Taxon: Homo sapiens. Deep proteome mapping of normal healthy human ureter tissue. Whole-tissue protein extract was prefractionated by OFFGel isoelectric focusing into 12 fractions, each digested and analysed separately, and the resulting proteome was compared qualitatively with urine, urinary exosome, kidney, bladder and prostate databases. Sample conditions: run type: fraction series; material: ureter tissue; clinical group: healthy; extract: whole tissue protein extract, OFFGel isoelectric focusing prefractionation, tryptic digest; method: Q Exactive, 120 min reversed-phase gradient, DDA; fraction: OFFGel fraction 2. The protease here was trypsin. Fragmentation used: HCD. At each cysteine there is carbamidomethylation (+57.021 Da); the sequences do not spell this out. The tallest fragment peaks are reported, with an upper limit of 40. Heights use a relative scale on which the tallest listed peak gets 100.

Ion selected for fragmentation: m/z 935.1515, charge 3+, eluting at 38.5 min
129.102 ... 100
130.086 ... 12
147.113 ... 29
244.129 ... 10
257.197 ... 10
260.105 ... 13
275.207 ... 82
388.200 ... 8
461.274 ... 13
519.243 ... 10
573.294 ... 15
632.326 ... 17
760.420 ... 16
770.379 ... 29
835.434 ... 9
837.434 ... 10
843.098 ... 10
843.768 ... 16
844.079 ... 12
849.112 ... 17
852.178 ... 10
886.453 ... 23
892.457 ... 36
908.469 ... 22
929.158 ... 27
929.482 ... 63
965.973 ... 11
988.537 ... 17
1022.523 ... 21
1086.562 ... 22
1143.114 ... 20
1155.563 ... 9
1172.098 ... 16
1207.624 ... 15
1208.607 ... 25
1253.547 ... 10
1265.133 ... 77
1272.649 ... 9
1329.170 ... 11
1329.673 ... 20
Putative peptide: KMQMLKLDKENALDRAEQAEADKK [0.50]; else KMQMLKLDKENAIDRAEQAEADKK [0.50]
Mass alone cannot separate the I and L versions.
Precursor neutral mass: 2802.433 Da
Assigned peaks, assuming the first: y1 at 147.11; y2 at 275.21; y4 at 461.27; y10²⁺ at 573.29; y16²⁺ at 908.47; y17²⁺ at 965.97; y18²⁺ at 1022.52; y19²⁺ at 1086.56; y20²⁺ at 1143.11; y21²⁺ at 1208.61; y22²⁺ at 1272.65; y23³⁺ at 892.46; b3 at 388.20; b4 at 519.24; b5 at 632.33; b6 at 760.42; b8 at 988.54; b20²⁺ at 1172.10; b21²⁺ at 1207.62; b22²⁺ at 1265.13; b23²⁺ at 1329.17; y1-H2O at 129.10; y1-NH3 at 130.09; y2-H2O at 257.20; y23-NH3²⁺ at 1329.67; p-H2O³⁺ at 929.16; p-NH3³⁺ at 929.48; internal DK at 244.13; internal MQ at 260.11